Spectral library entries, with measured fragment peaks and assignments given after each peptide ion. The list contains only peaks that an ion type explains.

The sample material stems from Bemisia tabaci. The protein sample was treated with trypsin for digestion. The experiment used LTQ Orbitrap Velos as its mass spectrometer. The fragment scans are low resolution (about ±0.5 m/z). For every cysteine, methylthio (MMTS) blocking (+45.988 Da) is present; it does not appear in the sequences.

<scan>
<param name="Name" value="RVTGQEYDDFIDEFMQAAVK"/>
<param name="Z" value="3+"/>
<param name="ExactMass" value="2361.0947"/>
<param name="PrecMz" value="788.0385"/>
<mz_values>516.35 517.34 606.30 647.39 648.54 720.53 755.96 775.93 794.48 858.45 914.99 923.47 924.48 978.90 987.93 1023.53 1038.38 1039.39 1050.04 1059.06 1099.60 1108.60</mz_values>
<intensity_values>0.13 0.05 0.15 0.23 0.08 0.11 0.16 0.32 0.07 0.33 0.09 0.18 0.08 0.08 0.39 0.28 0.35 0.08 0.18 0.60 0.11 1.00</intensity_values>
<assignment>"y_5" "y_5 isotope" "b_10 2+" "y_6" "y_6 isotope" "b_12 2+" "y_13-H2O 2+" "b_13-H2O 2+" "y_7" "b_14 2+" "b_15-H2O 2+" "y_8" "y_8 isotope" "b_16-H2O 2+" "b_16 2+" "b_17 2+" "y_9" "y_9 isotope" "b_18-H2O 2+" "b_18 2+" "b_19-H2O 2+" "b_19 2+"</assignment>
</scan>
ID confidence: near certain

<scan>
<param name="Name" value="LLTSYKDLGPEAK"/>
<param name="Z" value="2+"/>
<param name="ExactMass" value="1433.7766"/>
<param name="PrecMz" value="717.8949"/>
<mz_values>218.14 444.41 501.29 502.37 554.10 560.31 578.25 604.96 614.30 615.26 661.55 706.31 708.95 729.34 730.41 803.38 821.35 822.35 857.43 858.43 934.40 973.44 974.49 991.38 992.38 1002.44 1020.31 1021.38 1107.36 1108.46 1190.42 1199.48 1200.46 1208.42 1209.45 1217.41 1218.43 1288.47 1289.51</mz_values>
<intensity_values>0.04 0.10 0.18 0.03 0.09 0.06 0.06 1.00 0.51 0.11 0.21 0.06 0.81 0.23 0.07 0.09 0.39 0.12 0.31 0.12 0.10 0.03 0.04 0.13 0.05 0.03 0.21 0.06 0.16 0.09 0.03 0.03 0.03 0.23 0.12 0.14 0.11 0.08 0.03</intensity_values>
<assignment>"y_2" "y_4" "y_5" "y_5 isotope" "y_10 2+" "b_5-H2O" "b_5" "y_11 2+" "y_6" "y_6 isotope" "y_12 2+" "b_6" "p-H2O 2+" "y_7" "y_7 isotope" "b_7-H2O" "b_7" "b_7 isotope" "y_8" "y_8 isotope" "b_8" "b_9-H2O" "b_9-NH3" "b_9" "b_9 isotope" "y_9-H2O" "y_9" "y_9 isotope" "y_10" "y_10 isotope" "y_11-H2O" "b_11-H2O" "b_11-NH3" "y_11" "y_11 isotope" "b_11" "b_11 isotope" "b_12" "b_12 isotope"</assignment>
</scan>
ID confidence: near certain

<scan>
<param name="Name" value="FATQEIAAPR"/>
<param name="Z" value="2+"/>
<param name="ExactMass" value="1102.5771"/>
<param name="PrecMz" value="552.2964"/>
<mz_values>219.12 272.37 414.46 415.47 443.45 448.40 527.37 528.31 543.29 559.24 577.26 656.35 657.34 672.35 690.31 691.36 743.39 761.36 762.34 784.42 785.41 814.38 815.50 832.34 833.35 885.41 886.38</mz_values>
<intensity_values>0.02 0.13 0.18 0.01 0.18 0.02 0.13 0.01 1.00 0.02 0.04 0.12 0.02 0.04 0.07 0.01 0.09 0.16 0.03 0.06 0.01 0.04 0.01 0.12 0.02 0.08 0.01</intensity_values>
<assignment>"b_2" "y_2" "y_4" "y_4 isotope" "y_8 2+" "b_4" "y_5" "y_5 isotope" "p-H2O 2+" "b_5-H2O" "b_5" "y_6" "y_6 isotope" "b_6-H2O" "b_6" "b_6 isotope" "b_7-H2O" "b_7" "b_7 isotope" "y_7" "y_7 isotope" "b_8-H2O" "b_8-H2O isotope" "b_8" "b_8 isotope" "y_8" "y_8 isotope"</assignment>
</scan>
ID confidence: near certain

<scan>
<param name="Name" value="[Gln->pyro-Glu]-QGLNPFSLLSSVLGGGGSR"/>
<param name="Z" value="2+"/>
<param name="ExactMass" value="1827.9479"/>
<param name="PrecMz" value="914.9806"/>
<mz_values>433.41 490.29 491.27 493.37 585.33 603.34 604.45 612.41 640.33 641.30 702.38 717.71 727.42 789.37 790.43 840.51 841.39 876.43 877.46 905.98 953.41 954.44 989.45 990.55 1040.47 1041.46 1102.52 1127.59 1189.58 1190.52 1226.62 1227.53 1339.49 1340.58 1396.50 1453.68 1510.61 1654.72</mz_values>
<intensity_values>0.26 0.99 0.18 0.09 0.09 0.53 0.12 0.15 0.32 0.07 0.24 0.14 0.07 0.40 0.16 0.26 0.13 0.67 0.28 0.42 0.56 0.38 0.33 0.10 0.32 0.12 0.10 0.07 0.13 0.11 0.12 0.08 1.00 0.74 0.34 0.11 0.08 0.07</intensity_values>
<assignment>"y_5" "y_6" "y_6 isotope" "b_5" "y_7-H2O" "y_7" "y_7 isotope" "a_6" "b_6" "b_6 isotope" "y_8" "y_15 2+" "b_7" "y_9" "y_9 isotope" "b_8" "b_8 isotope" "y_10" "y_10 isotope" "p-H2O 2+" "b_9" "b_9 isotope" "y_11" "y_11 isotope" "b_10" "b_10 isotope" "y_12" "b_11" "y_13" "y_13 isotope" "b_12" "b_12 isotope" "b_13" "b_13 isotope" "b_14" "b_15" "b_16" "b_18"</assignment>
</scan>
ID confidence: near certain